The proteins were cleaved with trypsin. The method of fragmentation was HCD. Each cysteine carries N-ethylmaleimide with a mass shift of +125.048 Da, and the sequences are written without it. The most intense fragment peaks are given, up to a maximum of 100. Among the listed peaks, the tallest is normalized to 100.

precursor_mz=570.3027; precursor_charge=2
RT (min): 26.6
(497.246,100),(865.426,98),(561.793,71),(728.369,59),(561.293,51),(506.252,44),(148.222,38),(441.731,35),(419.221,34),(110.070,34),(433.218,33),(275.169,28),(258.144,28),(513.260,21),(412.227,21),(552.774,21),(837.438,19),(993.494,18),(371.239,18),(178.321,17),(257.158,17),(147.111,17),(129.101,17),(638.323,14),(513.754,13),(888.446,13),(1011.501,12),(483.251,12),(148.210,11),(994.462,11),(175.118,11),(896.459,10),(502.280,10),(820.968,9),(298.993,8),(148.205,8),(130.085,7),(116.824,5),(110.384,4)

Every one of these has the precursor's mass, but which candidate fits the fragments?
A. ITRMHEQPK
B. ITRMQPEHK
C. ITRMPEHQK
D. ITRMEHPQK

Best fit: C
Number of matched b and y ions: 7 for A, 7 for B, 12 for C and 10 for D.

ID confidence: 0.99
Peak assignments:
  110.070 H immonium
  129.101 y1-H2O
  130.085 y1-NH3
  147.111 y1
  257.158 y2-H2O
  258.144 y2-NH3
  275.169 y2
  371.239 b3
  412.227 y3
  433.218 b7²⁺
  497.246 b8²⁺
  502.280 b4
  513.754 y8²⁺
  561.293 precursor-H2O²⁺
  561.793 precursor-NH3²⁺
  638.323 y5
  728.369 b6
  837.438 a7
  865.426 b7
  993.494 b8